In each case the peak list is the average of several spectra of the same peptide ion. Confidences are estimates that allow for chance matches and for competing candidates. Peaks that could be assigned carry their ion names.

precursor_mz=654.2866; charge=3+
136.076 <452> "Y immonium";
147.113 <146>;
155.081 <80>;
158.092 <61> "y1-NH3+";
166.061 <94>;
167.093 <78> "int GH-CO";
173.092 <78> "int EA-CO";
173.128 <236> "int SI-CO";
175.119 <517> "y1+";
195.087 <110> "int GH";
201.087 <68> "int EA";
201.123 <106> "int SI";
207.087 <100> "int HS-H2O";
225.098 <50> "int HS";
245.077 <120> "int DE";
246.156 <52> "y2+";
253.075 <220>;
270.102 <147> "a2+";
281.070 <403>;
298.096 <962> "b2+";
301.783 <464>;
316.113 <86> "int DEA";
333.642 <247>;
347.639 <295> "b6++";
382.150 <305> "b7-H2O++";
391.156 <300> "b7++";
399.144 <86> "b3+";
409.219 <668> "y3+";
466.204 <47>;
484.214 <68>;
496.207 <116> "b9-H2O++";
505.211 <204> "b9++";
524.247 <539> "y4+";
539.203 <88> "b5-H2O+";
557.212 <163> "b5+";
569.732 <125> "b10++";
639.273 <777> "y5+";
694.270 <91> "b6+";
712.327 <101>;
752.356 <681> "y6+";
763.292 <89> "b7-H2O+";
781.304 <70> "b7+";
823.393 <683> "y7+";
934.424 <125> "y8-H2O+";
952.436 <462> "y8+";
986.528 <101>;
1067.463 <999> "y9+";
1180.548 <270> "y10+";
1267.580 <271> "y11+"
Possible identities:
  C[Carbamidomethyl]HTTGHSIDEALDDYAR (very high)
Modified residues: carbamidomethylation on C1; Theoretical neutral mass: 1959.8381 Da; Share of listed intensity explained: 84%; Taxon: Escherichia coli

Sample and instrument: Sample: Escherichia coli. Ion dissociation was performed by HCD.